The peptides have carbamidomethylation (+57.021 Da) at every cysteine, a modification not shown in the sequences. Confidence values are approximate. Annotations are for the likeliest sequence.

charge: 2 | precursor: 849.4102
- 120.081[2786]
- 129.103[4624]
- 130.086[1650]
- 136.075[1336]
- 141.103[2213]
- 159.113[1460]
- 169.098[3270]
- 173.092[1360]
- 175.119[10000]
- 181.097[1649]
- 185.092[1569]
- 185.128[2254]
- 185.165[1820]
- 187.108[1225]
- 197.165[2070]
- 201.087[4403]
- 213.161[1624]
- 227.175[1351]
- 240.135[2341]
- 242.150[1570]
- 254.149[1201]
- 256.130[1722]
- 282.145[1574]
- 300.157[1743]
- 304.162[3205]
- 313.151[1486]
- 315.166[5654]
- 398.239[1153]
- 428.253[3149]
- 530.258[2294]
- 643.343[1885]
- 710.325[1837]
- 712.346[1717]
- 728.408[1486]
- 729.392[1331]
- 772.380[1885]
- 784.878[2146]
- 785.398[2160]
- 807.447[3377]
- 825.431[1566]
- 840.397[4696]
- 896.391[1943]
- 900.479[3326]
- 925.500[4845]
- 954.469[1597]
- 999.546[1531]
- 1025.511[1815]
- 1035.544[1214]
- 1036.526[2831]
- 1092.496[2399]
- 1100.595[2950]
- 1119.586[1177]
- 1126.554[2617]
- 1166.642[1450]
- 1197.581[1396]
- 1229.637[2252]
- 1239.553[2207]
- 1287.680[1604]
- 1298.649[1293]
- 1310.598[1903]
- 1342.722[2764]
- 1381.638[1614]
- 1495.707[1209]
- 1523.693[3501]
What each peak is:
175.119: y1
304.162: y2
710.325: y5
896.391: y7
784.878: y14(2+)
201.087: b2
300.157: b3
1523.693: b14
1092.496: y9-17
1239.553: y10-17
1310.598: y11-17
1381.638: y12-17
282.145: b3-18
785.398: b8-17
173.092: a2
1495.707: a14
840.397: p-18(2+)
242.150: internal AVA
120.081: immonium F
Possible sequences: {"EAVAAFGRGECFVER": 0.99}
Monoisotopic mass: 1696.7991 Da
Precursor error: +3.9 ppm
Matched intensity: 35%
Backbone bonds with an ion: 7 of 14
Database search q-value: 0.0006
From protein: biotin carboxylase (OGH68_23045, A0ABY6IAS3)
Neutral mass: 1696.806 Da
Stretches of unproven order: A4-R8, G9-E10, C11-V13

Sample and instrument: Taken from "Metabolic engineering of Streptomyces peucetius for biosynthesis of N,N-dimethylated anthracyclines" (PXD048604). Material from Streptomyces peucetius subsp. caesius was analysed. The industrial Streptomyces peucetius strain G001 was engineered with aclarubicin and rhodomycin pathway genes and a dnrS deletion to produce N,N-dimethylated anthracyclines. Label-free quantitative proteomics of the engineered strain MAG304, grown in E1 medium and harvested after 2, 3 or 4 days, was used to check whether the P450 DoxA is abundant enough. The digesting enzyme was trypsin. Precursors were fragmented using HCD; instrument: Q Exactive HF.